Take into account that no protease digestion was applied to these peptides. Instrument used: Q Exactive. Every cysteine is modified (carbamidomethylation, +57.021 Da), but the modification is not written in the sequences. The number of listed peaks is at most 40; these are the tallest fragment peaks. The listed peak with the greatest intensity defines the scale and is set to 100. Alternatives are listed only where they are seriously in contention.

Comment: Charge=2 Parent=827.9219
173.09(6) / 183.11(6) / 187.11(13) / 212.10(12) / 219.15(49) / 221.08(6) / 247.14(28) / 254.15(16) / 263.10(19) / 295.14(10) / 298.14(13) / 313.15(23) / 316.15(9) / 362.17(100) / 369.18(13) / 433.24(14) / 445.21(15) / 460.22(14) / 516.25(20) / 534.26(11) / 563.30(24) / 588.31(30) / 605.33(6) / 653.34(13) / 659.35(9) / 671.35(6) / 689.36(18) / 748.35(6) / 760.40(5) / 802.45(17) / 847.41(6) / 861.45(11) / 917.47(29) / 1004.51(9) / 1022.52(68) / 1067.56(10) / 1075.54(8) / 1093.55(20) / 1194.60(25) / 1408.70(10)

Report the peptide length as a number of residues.
It has 15 residues.

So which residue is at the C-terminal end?
Serine, symbol S.

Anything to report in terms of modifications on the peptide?
No.

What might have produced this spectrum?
{"VFDVTAPNTFKTLDS": "almost certain"}

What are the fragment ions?
y2+ (221.08); y5+ (563.30); y9+ (1022.52); y10+ (1093.55); y11+ (1194.60); y13+ (1408.70); b2+ (247.14); b3+ (362.17); y3-H2O+ (316.15); y9-H2O+ (1004.51); y10-H2O+ (1075.54); a2+ (219.15); int(TA) (173.09); int(PN) (212.10); int(FD) (263.10); int(PNT-H2O) (295.14); int(PNT) (313.15); int(PNTF) (460.22); int(PNTFK) (588.31); int(PNTFKT) (689.36)